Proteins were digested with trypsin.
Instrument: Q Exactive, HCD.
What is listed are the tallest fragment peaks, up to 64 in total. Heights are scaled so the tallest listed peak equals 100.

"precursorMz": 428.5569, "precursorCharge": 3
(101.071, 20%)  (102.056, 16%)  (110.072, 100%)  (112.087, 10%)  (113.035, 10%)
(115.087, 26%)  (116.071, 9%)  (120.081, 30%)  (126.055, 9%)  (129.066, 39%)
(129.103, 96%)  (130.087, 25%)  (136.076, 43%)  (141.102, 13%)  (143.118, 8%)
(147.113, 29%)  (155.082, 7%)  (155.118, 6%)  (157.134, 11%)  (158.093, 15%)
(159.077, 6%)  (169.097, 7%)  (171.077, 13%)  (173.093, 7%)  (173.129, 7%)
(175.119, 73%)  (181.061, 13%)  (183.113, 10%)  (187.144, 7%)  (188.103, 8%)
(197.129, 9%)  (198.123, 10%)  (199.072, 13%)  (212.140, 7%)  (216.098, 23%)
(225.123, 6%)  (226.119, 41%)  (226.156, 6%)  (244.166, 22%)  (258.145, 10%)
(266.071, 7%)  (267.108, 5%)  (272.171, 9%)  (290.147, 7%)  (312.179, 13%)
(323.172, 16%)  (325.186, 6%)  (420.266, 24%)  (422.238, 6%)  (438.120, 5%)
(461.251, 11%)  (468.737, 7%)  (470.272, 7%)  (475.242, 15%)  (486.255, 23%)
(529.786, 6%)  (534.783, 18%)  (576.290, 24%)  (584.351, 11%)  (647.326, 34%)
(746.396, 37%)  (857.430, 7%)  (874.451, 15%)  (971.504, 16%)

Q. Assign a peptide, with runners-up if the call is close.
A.
- TNPPQVATYHR 0.99

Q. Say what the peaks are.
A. 175.119 -> y(1); 312.179 -> y(2); 475.242 -> y(3); 576.290 -> y(4); 647.326 -> y(5); 746.396 -> y(6); 874.451 -> y(7); 971.504 -> y(8); 486.255 -> y(8)++; 534.783 -> y(9)++; 216.098 -> b(2); 158.093 -> y(1)-NH3; 857.430 -> y(7)-NH3; 199.072 -> b(2)-NH3; 188.103 -> a(2); 155.082 -> internal AT-H2O; 173.093 -> internal AT; 198.123 -> internal PQ-CO; 226.119 -> internal PQ; 323.172 -> internal PPQ; 325.186 -> internal PQV; 422.238 -> internal PPQV; 101.071 -> Imm-Q; 110.072 -> Imm-H; 112.087 -> Imm-R-NH3; 136.076 -> Imm-Y

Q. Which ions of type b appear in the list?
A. b2.

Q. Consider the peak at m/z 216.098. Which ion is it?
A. The ion b(2) gives the peak at m/z 216.098; it corresponds to the first 2 residues (TN), charge 1+.